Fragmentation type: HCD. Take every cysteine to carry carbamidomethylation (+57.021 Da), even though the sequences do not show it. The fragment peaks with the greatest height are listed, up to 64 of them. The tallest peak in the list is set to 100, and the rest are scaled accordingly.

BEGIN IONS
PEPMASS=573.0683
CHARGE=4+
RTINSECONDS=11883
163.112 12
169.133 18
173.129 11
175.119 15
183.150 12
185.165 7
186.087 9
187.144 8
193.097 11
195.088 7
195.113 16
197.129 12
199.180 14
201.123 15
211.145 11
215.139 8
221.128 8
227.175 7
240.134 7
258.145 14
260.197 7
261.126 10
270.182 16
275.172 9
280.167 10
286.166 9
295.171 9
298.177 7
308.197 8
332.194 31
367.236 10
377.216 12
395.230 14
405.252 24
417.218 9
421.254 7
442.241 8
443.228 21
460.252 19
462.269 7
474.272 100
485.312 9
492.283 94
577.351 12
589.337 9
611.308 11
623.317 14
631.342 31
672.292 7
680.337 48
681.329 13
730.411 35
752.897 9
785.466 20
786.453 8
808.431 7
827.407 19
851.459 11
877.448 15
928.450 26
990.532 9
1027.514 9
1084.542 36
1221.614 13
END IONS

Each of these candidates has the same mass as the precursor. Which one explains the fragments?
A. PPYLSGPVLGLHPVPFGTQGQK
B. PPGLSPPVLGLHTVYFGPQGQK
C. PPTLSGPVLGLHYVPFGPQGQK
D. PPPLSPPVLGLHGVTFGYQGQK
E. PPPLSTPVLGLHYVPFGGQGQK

D, sequence PPPLSPPVLGLHGVTFGYQGQK.

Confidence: 99%
Peaks accounted for: 275.172 -> y2; 332.194 -> y3; 460.252 -> y4; 623.317 -> y5; 680.337 -> y6; 827.407 -> y7; 928.450 -> y8; 1027.514 -> y9; 1084.542 -> y10; 1221.614 -> y11; 611.308 -> y11^2+; 752.897 -> y14^2+; 195.113 -> b2; 405.252 -> b4; 492.283 -> b5; 589.337 -> b6; 785.466 -> b8; 258.145 -> y2-NH3; 442.241 -> y4-H2O; 443.228 -> y4-NH3; 990.532 -> y19-H2O^2+; 474.272 -> b5-H2O; 169.133 -> int PV-CO; 173.129 -> int LS-CO; 183.150 -> int PL-CO; 186.087 -> int QG; 195.088 -> int HG; 197.129 -> int PV; 201.123 -> int LS; 211.145 -> int PL; 270.182 -> int VLG; 280.167 -> int PLS-H2O; 298.177 -> int PLS; 308.197 -> int PPL; 367.236 -> int PVLG; 395.230 -> int PPLS; 421.254 -> int LGLH